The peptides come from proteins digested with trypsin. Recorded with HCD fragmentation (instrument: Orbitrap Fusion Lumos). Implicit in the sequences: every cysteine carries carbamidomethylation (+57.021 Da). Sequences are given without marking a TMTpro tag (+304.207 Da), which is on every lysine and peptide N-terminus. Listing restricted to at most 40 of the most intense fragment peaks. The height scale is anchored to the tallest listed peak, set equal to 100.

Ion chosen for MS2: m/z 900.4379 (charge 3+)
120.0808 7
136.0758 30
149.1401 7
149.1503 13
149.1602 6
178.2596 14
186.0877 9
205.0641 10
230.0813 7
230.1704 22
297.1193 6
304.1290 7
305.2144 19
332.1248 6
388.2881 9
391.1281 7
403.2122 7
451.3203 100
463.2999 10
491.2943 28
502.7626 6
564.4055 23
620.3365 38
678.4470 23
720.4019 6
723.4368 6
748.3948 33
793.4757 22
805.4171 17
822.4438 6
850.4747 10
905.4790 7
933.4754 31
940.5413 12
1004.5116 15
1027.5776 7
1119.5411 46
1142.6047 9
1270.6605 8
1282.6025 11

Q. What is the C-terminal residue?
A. K, that is, lysine.

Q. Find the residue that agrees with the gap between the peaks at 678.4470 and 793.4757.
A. Here the gap is 115.0287, a match for aspartate (D) with its residue mass of 115.0269.

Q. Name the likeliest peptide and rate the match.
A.
  WEQGQADYM[+15.9949]GADSFDNIK | 0.99

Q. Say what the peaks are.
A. y(1)+ (451.3203), b(7)+ (1119.5411), b(2)+ (620.3365), b(3)+ (748.3948), b(5)+ (933.4754), Imm-Y (136.0758), b(1)+ (491.2943), y(2)+ (564.4055), y(3)+ (678.4470), y(4)+ (793.4757), cleaved tag (305.2144), b(4)+ (805.4171), b(6)+ (1004.5116), y(5)+ (940.5413), b(8)+ (1282.6025), a(1)+ (463.2999), int M[+15.9949]G (205.0641), y(7)+ (1142.6047), int QG (186.0877), y(9)+ (1270.6605), int M[+15.9949]GAD (391.1281), Imm-F (120.0808), a(5)+ (905.4790), y(6)+ (1027.5776), a(3)+ (720.4019)

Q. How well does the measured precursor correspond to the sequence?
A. That is an error of +3.3 ppm, since the calculated m/z is 900.4350.

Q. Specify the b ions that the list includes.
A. b1, b2, b3, b4, b5, b6, b7 and b8.